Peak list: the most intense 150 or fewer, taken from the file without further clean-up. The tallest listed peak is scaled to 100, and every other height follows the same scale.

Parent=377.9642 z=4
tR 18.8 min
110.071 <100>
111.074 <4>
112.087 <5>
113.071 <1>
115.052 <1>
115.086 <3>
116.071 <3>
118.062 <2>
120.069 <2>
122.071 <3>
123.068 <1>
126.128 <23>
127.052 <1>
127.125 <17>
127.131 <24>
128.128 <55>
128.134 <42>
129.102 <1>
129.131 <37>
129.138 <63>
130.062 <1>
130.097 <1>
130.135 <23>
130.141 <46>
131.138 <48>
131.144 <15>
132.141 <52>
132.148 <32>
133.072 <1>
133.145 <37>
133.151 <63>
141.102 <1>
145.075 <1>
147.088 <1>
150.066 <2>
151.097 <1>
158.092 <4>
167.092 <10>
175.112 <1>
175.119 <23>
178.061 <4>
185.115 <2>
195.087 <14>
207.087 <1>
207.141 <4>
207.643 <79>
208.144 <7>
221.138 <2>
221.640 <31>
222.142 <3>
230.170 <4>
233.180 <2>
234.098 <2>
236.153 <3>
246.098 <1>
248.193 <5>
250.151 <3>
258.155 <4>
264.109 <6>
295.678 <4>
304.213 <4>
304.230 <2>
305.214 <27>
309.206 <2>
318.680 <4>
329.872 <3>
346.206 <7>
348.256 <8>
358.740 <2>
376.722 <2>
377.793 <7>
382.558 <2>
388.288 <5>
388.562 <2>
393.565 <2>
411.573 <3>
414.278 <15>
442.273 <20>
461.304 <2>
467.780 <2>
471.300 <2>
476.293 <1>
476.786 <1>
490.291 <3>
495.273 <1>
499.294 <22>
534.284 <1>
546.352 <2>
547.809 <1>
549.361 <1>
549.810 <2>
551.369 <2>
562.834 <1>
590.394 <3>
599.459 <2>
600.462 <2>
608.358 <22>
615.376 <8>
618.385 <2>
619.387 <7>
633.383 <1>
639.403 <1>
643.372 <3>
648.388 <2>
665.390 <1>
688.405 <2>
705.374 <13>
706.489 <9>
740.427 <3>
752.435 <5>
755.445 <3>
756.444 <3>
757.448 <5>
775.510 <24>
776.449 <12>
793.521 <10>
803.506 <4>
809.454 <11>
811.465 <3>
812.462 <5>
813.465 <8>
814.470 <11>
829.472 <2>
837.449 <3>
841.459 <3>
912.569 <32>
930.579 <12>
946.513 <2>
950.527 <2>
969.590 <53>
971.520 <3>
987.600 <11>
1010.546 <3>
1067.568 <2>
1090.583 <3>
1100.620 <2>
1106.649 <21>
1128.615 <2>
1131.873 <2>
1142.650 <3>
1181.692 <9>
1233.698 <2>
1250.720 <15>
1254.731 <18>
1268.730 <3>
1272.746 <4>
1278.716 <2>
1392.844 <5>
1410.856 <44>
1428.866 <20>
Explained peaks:
175.119,y1 +R
304.213,y2^2 +K(+304.21)
706.489,y3 +V
1010.546,y5 +HS(+79.97)
1067.568,y6 +G
534.284,y6^2
442.273,b1 +(+304.21)-H
221.640,b1^2
499.294,b2 +G
250.151,b2^2
318.680,b3^2 +H
158.092,y1-NH3
590.394,y2-NH3
775.510,y4-H3PO4
912.569,y5-H3PO4
969.590,y6-H3PO4
705.374,b4-H3PO4
414.278,a1
471.300,a2
608.358,a3
167.092,internal GH-CO
195.087,internal GH
110.071,imm. H
112.087,imm. R-NH3
305.214,cleaved tag
126.128,reporter
127.125,reporter
127.131,reporter
128.128,reporter
128.134,reporter
129.131,reporter
129.138,reporter
130.135,reporter
130.141,reporter
131.138,reporter
131.144,reporter
132.141,reporter
132.148,reporter
133.145,reporter
133.151,reporter
111.074,imm. H+i
222.142,b1^2+i
Rank 1: (+304.21)-HGHS(+79.97)VK(+304.21)R (near certain)
Modifications: a TMTpro tag on the N-terminus, phosphorylation on S4 and a TMTpro tag on K6 | Molecular formula: C50[13C]14H108N17[15N]4O18P | Calculated monoisotopic mass: 1507.8270 Da | Bond coverage: 6 of 6 | Protein match: Caskin-1 (Caskin1, Q8VHK2) | Protein positions: 750-756 | Organism: Rattus norvegicus | Observed mass: 1507.828 Da | Order not shown by the fragments: none

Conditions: Taxon: Rattus norvegicus. Experimental condition: material: hippocampus; time: aged (70 weeks old at start); extract: phosphopeptide enrichment; tmt mix: ethanol gavage and water gavage rats; fraction: 5. The proteins underwent trypsin digestion. The spectra were recorded on Q Exactive HF.